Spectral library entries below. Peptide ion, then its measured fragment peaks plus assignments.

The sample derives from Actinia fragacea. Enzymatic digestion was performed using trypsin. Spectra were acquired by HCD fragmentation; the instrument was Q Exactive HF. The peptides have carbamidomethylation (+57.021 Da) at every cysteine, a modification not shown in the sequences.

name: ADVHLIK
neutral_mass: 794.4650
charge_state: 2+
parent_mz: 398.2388
mz_array: [101.071,102.055,110.071,115.050,115.086,116.070,119.049,120.080,129.065,129.102,130.086,132.076,136.075,141.065,147.043,147.112,157.060,159.076,169.133,173.091,173.128,175.118,187.071,189.086,197.128,201.123,202.085,223.154,226.081,226.154,237.133,243.108,244.164,247.107,251.102,251.149,255.672,260.196,265.117,272.170,288.202,293.112,305.207,343.207,350.217,352.160,362.718,373.279,395.202,403.228,423.196,465.244,504.275,510.337,536.280,539.327,547.281,553.368,566.308,609.407,615.306,633.316,648.330,724.430]
intensity_array: [5.0,7.2,21.4,4.4,3.5,5.1,3.7,25.9,3.4,28.5,21.9,10.9,100.0,9.9,4.9,30.5,5.1,7.1,3.7,3.4,4.1,21.2,5.8,3.8,10.6,4.3,4.4,3.4,4.9,3.5,5.5,4.1,21.7,3.6,3.9,10.4,5.3,11.4,24.0,10.4,46.8,7.5,4.8,3.6,9.5,5.7,3.3,6.2,3.4,6.2,9.5,6.1,23.6,9.4,8.9,4.1,5.8,9.2,3.3,4.7,9.0,20.4,4.1,6.0]
ion: [null,null,"immonium H",null,null,null,null,null,null,"y1-18","y1-17",null,null,null,null,"y1",null,"a2",null,null,null,null,"b2",null,null,null,null,null,null,null,null,null,null,null,null,null,"y4(2+)","y2",null,null,null,null,"y5(2+)",null,"internal VHL","internal DVH","y6(2+)","y3","a4",null,"b4","internal DVHL",null,"y4","b5",null,null,null,null,"y5",null,null,null,"y6"]
Confidence in the match: almost certain

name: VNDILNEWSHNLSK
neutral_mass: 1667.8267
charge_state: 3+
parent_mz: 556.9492
mz_array: [101.071,102.055,110.071,115.086,120.080,127.086,129.102,130.086,136.075,143.117,147.112,155.081,159.091,169.096,171.112,173.091,175.118,183.149,186.123,197.091,197.128,199.180,201.122,214.118,215.138,217.132,223.107,224.101,226.118,227.174,228.133,229.117,230.076,234.144,244.092,245.128,284.123,302.148,325.149,327.201,329.144,343.155,343.176,371.170,397.207,428.192,454.205,461.268,472.217,511.227,529.235,534.264,539.219,598.327,614.308,630.379,685.359,729.447,844.505,871.435,943.573,1000.475,1114.522,1227.605]
intensity_array: [17.2,20.6,52.7,16.5,77.1,20.3,64.5,29.1,57.3,38.5,47.1,31.7,29.7,30.1,25.3,14.9,20.7,15.8,16.9,18.7,16.9,17.1,73.6,32.0,35.1,45.5,100.0,57.8,13.6,16.4,37.6,33.4,44.4,28.9,16.8,17.1,17.9,15.8,13.9,15.6,28.8,23.2,15.3,16.9,35.5,15.8,18.9,17.3,23.8,39.7,20.7,15.2,32.6,19.7,19.4,23.6,49.4,23.9,13.6,32.4,15.6,16.8,36.6,16.4]
ion: [null,"immonium E","immonium H",null,null,null,"y1-18","y1-17",null,null,"y1",null,"immonium W",null,null,null,null,null,"a2","b2-17",null,null,null,"b2",null,null,null,null,null,null,null,null,null,"y2",null,null,null,null,null,null,"b3",null,null,null,null,null,null,"y4",null,null,null,null,null,"y5","y10(2+)",null,"y6",null,null,"y7",null,"y8","y9","y10"]
Confidence in the match: almost certain

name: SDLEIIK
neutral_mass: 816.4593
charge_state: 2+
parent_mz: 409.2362
mz_array: [102.055,104.052,110.071,115.050,120.080,129.102,130.086,131.081,136.075,143.117,147.112,156.076,157.060,157.133,159.091,159.112,173.127,175.070,175.118,185.054,197.127,199.179,201.122,203.065,207.111,213.097,215.138,227.174,229.117,235.106,235.119,242.185,243.133,260.195,263.102,270.144,276.170,288.153,294.180,294.199,298.138,316.149,340.148,356.216,358.159,373.279,391.195,392.179,399.184,417.195,427.180,441.303,443.244,445.191,458.304,469.299,471.241,484.310,502.321,506.267,583.351,615.404,712.415,730.429]
intensity_array: [3.9,2.8,6.6,21.3,18.4,48.5,42.6,20.2,5.2,2.7,100.0,2.8,81.7,2.1,2.5,2.1,2.8,53.5,4.9,2.4,2.3,11.2,14.1,41.5,3.2,3.4,14.8,5.6,8.6,30.2,2.1,6.9,56.3,50.9,3.5,6.7,4.6,3.1,61.9,2.4,4.7,8.3,2.3,36.3,21.7,28.9,3.1,4.0,3.1,2.3,6.5,2.5,2.1,9.8,2.6,3.7,9.9,11.2,35.4,3.7,2.5,66.7,3.4,24.9]
ion: ["immonium E",null,null,null,null,"y1-18","y1-17",null,null,null,"y1",null,null,null,null,null,null,"a2",null,"b2-18",null,"internal II-28","internal DL-28","b2",null,null,"internal LE-28","internal II","internal DL",null,null,"y2-18","internal LE","y2",null,null,null,"a3",null,null,"b3-18","b3","internal DLE-18","internal LEI","internal DLE","y3",null,null,null,"a4","b4-18",null,null,"b4",null,"internal LEII","internal DLEI","y4-18","y4",null,null,"y5","y6-18","y6"]
Confidence in the match: almost certain

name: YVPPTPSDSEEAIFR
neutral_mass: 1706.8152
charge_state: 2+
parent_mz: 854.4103
mz_array: [120.080,126.054,129.102,133.060,136.075,147.112,171.112,173.128,175.118,180.831,180.956,195.112,199.107,217.132,235.143,245.127,251.102,252.133,263.137,279.097,294.180,295.183,296.123,296.159,298.175,305.159,360.153,385.217,411.148,495.221,506.307,523.216,558.215,575.769,595.269,617.289,626.292,635.347,637.255,638.241,655.268,674.819,701.331,705.318,708.435,714.339,723.344,827.508,851.421,966.452,1011.416,1053.478,1124.500,1150.530,1251.578,1348.632,1445.685]
intensity_array: [1.6,1.6,1.2,2.0,4.3,1.2,2.1,1.0,3.1,1.3,1.2,1.9,3.1,4.9,5.8,6.0,1.2,1.7,3.1,3.1,1.7,1.8,1.9,8.7,1.0,1.1,28.4,1.2,2.3,10.5,2.0,13.3,1.6,9.1,3.2,1.4,2.6,1.4,1.7,7.7,48.4,3.2,2.0,1.2,2.2,3.1,100.0,10.1,6.3,1.5,1.0,1.9,1.3,16.7,4.0,7.8,4.4]
ion: ["immonium F",null,null,null,"immonium Y",null,"internal PT-28",null,"y1",null,null,"internal PP","internal PT",null,"a2","b2-18",null,null,"b2",null,"internal VPP",null,null,"internal PPT",null,"y2-17",null,null,null,null,"y4",null,null,"y10(2+)","internal PPTPSD","y11-18(2+)","y11(2+)","y5",null,null,null,"y12(2+)",null,null,null,"y13-18(2+)","y13(2+)",null,"y7","y8",null,"y9",null,"y10","y11","y12","y13"]
Confidence in the match: almost certain

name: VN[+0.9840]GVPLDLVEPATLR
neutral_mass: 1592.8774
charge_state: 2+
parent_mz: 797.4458
mz_array: [110.071,120.080,129.102,133.042,135.962,136.075,143.117,147.112,159.091,169.096,169.133,175.118,183.148,197.128,200.138,201.122,211.143,213.086,226.117,227.101,229.117,242.112,244.091,244.128,269.148,272.122,288.201,303.790,312.154,325.185,326.169,343.195,371.190,383.190,411.256,439.253,496.272,499.284,503.290,519.218,538.320,540.309,541.272,557.337,612.349,612.851,616.372,654.356,657.777,667.360,682.352,686.379,706.431,733.380,751.393,779.434,785.447,898.531,965.507,1013.557,1080.540,1126.639,1223.692,1227.609]
intensity_array: [1.9,5.9,3.0,2.5,4.0,7.9,2.6,2.0,3.6,2.1,4.4,3.7,18.5,4.1,2.5,2.4,13.5,2.0,3.1,4.8,2.1,2.4,2.1,15.5,2.4,42.4,2.7,3.0,2.3,8.0,23.7,39.9,9.1,2.8,5.0,12.4,2.2,3.0,4.1,3.9,5.0,2.2,1.9,34.3,14.2,15.1,3.0,3.6,2.1,6.0,2.8,23.3,3.2,2.0,5.2,4.3,21.4,15.7,4.1,28.0,2.8,12.1,100.0,2.6]
ion: [null,null,null,null,null,null,null,null,null,"internal PA","internal VP-28","y1","internal PL-28","internal VP",null,"internal LD-28","internal PL",null,null,"internal EP","internal LD",null,null,"a3",null,"b3","y2",null,null,null,"internal PLD","a4","b4",null,null,"internal PLDL",null,null,null,null,"internal PLDLV","y5-17",null,"y5","y11(2+)","y11(2+) M+1",null,null,null,"internal PLDLVE",null,"y6",null,null,null,null,"y7","y8",null,"y9",null,"y10","y11",null]
Confidence in the match: almost certain

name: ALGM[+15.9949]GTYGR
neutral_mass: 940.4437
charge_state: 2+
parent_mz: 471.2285
mz_array: [102.055,104.053,110.071,120.081,124.039,129.102,130.086,133.042,136.075,141.065,143.117,147.112,156.076,157.133,159.076,159.091,159.112,169.133,173.128,175.118,177.102,181.096,185.128,187.143,188.036,197.127,212.102,213.086,218.149,242.148,244.164,255.144,258.090,260.196,320.644,324.099,325.185,347.168,357.157,357.247,373.151,373.206,377.707,378.222,395.202,398.165,398.517,421.708,512.747,519.231,542.328,553.270,559.317,605.783,618.299,636.307,657.355,693.327,700.304,728.298,754.404,755.433,757.325,778.327]
intensity_array: [16.4,13.3,76.6,38.8,14.2,89.2,30.5,22.2,86.3,14.6,11.0,55.7,10.1,100.0,27.7,28.4,34.8,24.3,22.3,39.8,10.4,29.6,29.2,14.5,10.2,16.4,17.8,10.9,10.5,18.2,30.1,12.7,12.6,16.4,9.6,15.0,9.6,10.0,11.5,13.7,12.2,10.9,34.4,13.6,16.3,9.6,9.8,11.3,13.0,37.4,11.3,64.7,22.4,13.9,45.8,11.9,18.7,98.1,10.5,12.3,11.9,12.4,62.1,21.0]
ion: [null,"immonium M",null,null,null,null,null,null,"immonium Y",null,null,null,null,"a2",null,null,null,null,null,"y1",null,null,"b2",null,null,null,null,null,null,"b3",null,null,null,null,null,null,"b4-64",null,null,null,null,null,null,null,"y3",null,null,null,null,null,null,"y5",null,null,null,"y6-64",null,"y7-64","y6",null,null,null,"y7",null]
Confidence in the match: almost certain